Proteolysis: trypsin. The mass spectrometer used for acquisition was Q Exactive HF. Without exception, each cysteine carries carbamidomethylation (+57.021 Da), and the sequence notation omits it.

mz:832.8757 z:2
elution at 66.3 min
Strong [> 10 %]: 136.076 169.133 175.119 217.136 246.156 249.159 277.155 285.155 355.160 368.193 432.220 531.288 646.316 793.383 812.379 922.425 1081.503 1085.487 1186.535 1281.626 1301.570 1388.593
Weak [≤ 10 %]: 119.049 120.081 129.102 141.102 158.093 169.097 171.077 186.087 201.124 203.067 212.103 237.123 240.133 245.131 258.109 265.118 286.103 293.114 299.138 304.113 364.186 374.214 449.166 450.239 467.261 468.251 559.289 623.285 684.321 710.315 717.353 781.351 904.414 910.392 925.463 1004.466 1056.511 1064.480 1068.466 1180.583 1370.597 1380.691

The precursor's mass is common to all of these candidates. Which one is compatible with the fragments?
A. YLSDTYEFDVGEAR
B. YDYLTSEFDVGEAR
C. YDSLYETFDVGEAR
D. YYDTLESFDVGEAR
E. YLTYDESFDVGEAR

A fits best.

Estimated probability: 0.99
Marked peaks: 120.081 = immonium F | 136.076 = immonium Y | 158.093 = y1-17 | 175.119 = y1 | 201.124 = LS internal | 203.067 = SD internal | 237.123 = TY-28 internal | 246.156 = y2 | 249.159 = a2 | 258.109 = GEA internal | 265.118 = TY internal | 277.155 = b2 | 286.103 = SDT-18 internal | 293.114 = YE internal | 304.113 = SDT internal | 364.186 = b3 | 432.220 = y4 | 531.288 = y5 | 646.316 = y6 | 793.383 = y7 | 904.414 = y8-18 | 922.425 = y8 | 1068.466 = y9-17 | 1085.487 = y9 | 1186.535 = y10 | 1301.570 = y11 | 1388.593 = y12
Further peaks fit a co-eluting peptide: NAVVTVPAYFNDAQR [z=2] - 186.087 = b2 | 285.155 = b3 | 374.214 = y3 | 1081.503 = y9 | 1281.626 = y11 | 1380.691 = y12